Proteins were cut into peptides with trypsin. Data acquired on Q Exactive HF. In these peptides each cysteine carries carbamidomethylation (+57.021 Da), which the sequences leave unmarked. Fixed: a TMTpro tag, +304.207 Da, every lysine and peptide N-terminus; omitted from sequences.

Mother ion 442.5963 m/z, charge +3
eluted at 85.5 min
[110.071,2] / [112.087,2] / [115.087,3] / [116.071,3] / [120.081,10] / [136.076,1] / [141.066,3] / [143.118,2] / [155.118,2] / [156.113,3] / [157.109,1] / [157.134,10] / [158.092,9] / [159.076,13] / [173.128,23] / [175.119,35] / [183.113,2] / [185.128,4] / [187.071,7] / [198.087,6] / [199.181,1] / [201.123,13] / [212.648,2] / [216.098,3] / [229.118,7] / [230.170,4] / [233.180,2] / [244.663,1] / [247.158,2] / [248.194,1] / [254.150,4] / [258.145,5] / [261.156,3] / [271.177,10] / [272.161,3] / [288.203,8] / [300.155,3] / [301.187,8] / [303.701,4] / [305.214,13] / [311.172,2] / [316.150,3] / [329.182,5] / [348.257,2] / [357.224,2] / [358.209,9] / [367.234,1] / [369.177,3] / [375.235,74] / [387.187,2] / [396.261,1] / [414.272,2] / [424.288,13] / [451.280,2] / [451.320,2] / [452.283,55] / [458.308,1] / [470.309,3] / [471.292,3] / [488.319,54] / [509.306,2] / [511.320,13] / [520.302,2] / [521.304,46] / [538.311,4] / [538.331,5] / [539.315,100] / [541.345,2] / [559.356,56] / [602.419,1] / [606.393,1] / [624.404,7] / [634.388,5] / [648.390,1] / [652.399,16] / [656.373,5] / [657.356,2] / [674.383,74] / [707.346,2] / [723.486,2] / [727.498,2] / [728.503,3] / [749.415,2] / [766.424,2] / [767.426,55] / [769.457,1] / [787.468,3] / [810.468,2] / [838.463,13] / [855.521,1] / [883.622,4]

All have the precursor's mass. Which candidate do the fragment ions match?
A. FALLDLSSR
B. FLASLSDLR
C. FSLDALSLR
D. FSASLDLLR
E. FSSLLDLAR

C. How many b and y ions match? 2 for A, 3 for B, 13 for C, 6 for D and 4 for E.

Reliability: almost certain, 99%
Peaks accounted for: b2 539.315 | y3 375.235 | y6 674.383 | y5 559.356 | b4 767.426 | b1 452.283 | y4 488.319 | b2-H2O 521.304 | y1 175.119 | internal SL-CO 173.128 | b3 652.399 | a1 424.288 | a2 511.320 | internal DA-CO 159.076 | internal SL 201.123 | intact tag 305.214 | b5 838.463 | y2-NH3 271.177 | imm F 120.081 | internal AL-CO 157.134 | y3-NH3 358.209 | y1-NH3 158.092 | y2 288.203 | a3 624.404 | internal DA 187.071 | internal LD 229.118 | b3-H2O 634.388 | y6-NH3++ 329.182 | y6-H2O 656.373 | internal AL 185.128 | internal ALS-H2O 254.150 | internal LDA 300.155 | internal ALS 272.161 | y7 787.468 | y4-H2O 470.309 | y4-NH3 471.292 | internal SLD 316.150 | internal SLDA 387.187 | y6-NH3 657.356 | imm R-NH3 112.087 | b4-H2O 749.415 | a5 810.468 | y5-H2O 541.345 | y3-H2O 357.224 | internal SL-H2O 183.113 | y4++ 244.663 | y1-H2O 157.109 | y7-H2O 769.457